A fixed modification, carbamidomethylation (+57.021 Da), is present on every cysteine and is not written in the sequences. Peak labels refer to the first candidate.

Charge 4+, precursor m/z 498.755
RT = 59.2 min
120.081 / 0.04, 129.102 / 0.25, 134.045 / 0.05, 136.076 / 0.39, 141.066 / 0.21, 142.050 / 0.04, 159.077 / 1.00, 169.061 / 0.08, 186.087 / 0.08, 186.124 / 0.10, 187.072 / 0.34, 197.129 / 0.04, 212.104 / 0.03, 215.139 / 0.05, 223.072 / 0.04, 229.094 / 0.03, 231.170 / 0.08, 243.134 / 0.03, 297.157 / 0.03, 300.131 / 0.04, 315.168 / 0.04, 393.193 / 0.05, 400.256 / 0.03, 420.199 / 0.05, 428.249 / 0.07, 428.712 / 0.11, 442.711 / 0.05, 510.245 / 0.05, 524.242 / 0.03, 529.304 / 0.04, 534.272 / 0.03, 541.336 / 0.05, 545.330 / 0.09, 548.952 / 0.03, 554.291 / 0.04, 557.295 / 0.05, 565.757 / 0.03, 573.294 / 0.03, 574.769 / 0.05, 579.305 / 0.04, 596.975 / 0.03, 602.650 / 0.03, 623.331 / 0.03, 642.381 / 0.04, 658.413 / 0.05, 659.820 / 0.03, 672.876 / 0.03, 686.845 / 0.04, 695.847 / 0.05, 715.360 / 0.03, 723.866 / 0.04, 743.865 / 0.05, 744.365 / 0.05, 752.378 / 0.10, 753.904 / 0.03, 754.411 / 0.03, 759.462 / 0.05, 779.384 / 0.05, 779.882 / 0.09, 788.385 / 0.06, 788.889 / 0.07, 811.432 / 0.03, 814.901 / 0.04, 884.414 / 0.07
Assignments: a2 at 159.077, Y immonium at 136.076, b2 at 187.072, GK internal at 186.124, y5 at 545.330, y2 at 231.170, AN internal at 186.087, b2-18 at 169.061, IGKE internal at 428.249, y7 at 759.462, y6 at 658.413, TI internal at 215.139, TI-18 internal at 197.129, ANN internal at 300.131, GKE internal at 315.168, TIGK internal at 400.256, GKE-18 internal at 297.157, y13^2 isotope at 754.411, y16^3 at 602.650, EI internal at 243.134, y13^2 at 753.904, NN internal at 229.094
Match: DAANNYARGHYTIGKEIV
How sure: strong
Alternatives: none in contention
Monoisotopic mass: 1990.9861 Da; Measured neutral mass: 1990.991 Da; Residues whose order the peaks leave open: D1-A2, A3-N5, Y6-Y11, G14-E16, I17-V18

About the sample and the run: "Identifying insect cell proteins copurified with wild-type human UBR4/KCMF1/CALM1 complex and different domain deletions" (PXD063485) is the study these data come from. Sample species: Trichoplusia ni. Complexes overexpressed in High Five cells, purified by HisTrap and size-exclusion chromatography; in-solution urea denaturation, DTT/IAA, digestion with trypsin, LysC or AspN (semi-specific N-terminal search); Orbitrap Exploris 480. Digestion of the proteins employed Asp-N. Fragmentation by HCD; spectra measured on Orbitrap Exploris 480.